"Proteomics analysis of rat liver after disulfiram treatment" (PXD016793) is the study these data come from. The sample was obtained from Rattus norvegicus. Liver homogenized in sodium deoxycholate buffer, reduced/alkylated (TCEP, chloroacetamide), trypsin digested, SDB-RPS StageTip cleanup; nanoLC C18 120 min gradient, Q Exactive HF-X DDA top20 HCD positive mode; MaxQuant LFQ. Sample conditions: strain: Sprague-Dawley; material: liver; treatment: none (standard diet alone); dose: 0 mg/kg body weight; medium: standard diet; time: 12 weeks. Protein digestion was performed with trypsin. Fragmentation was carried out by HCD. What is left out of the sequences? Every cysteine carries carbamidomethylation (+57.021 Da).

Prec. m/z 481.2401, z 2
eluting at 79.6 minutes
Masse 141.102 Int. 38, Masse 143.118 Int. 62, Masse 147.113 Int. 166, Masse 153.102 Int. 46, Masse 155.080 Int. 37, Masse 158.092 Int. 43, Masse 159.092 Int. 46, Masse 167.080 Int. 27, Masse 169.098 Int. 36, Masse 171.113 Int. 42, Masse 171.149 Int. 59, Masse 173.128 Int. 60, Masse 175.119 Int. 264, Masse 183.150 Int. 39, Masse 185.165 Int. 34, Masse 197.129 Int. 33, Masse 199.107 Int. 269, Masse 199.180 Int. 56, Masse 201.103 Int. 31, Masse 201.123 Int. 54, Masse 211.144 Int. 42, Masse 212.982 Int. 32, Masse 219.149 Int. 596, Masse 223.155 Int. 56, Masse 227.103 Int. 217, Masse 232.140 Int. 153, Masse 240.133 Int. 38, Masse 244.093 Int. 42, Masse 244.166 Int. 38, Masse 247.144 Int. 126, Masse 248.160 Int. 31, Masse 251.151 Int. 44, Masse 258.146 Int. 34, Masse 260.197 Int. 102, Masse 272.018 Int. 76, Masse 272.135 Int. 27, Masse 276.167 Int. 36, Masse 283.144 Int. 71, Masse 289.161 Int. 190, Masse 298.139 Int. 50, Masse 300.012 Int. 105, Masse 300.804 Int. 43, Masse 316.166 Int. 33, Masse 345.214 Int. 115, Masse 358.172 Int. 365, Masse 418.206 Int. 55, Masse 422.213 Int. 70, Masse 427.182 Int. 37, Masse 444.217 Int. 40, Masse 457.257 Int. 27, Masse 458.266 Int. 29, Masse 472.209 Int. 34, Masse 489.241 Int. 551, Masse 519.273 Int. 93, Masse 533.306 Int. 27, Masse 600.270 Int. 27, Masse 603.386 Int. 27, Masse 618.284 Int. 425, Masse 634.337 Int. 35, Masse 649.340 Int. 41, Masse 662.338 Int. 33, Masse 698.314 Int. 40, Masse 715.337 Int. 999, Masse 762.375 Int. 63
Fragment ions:
y1 +R: 175.119
y2 +N: 289.161
y3 +E: 418.206
y4 +A: 489.241
y5 +E: 618.284
y6 +P: 715.337
y6^2+: 358.172
b2 +VF: 247.144
y1-17: 158.092
y2-17: 272.135
y5-18: 600.270
y6-17: 698.314
a2: 219.149
internal-PE-28: 199.107
internal-PE: 227.103
internal-EN: 244.093
internal-PEA: 298.139
internal-PEAE: 427.182
Putative peptide: VFPEAENR [firm]
PTMs: none
Elemental formula: C42H64N12O14
Explained intensity: 64%
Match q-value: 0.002
Source protein: Ornithine transcarbamylase, mitochondrial (Otc, P00481)
Stretches of unproven order: V1-F2